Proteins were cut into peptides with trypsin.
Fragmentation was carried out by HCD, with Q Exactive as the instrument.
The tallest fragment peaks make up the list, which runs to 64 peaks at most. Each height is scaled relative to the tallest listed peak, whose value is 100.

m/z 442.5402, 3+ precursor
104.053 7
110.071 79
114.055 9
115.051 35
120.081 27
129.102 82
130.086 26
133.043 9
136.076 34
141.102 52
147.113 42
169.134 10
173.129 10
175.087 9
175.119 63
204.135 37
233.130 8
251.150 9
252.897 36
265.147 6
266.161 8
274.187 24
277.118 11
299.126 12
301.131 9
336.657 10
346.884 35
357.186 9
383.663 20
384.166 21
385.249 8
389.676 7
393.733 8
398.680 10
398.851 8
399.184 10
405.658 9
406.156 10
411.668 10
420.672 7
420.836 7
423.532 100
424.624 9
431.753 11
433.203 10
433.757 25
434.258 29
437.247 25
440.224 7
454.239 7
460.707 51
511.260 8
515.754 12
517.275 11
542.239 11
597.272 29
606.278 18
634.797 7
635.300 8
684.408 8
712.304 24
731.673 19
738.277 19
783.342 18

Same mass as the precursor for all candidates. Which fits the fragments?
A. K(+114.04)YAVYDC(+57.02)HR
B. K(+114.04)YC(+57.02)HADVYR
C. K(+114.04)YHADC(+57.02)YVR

C

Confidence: 0.99
Annotation: 110.071 H immonium; 133.043 C(cam) immonium; 136.076 Y immonium; 175.119 y(1); 274.187 y(2); 383.663 y(6)-NH3²⁺; 437.247 y(3); 460.707 y(7)²⁺; 542.239 y(8)²⁺; 597.272 y(4); 712.304 y(5); 783.342 y(6)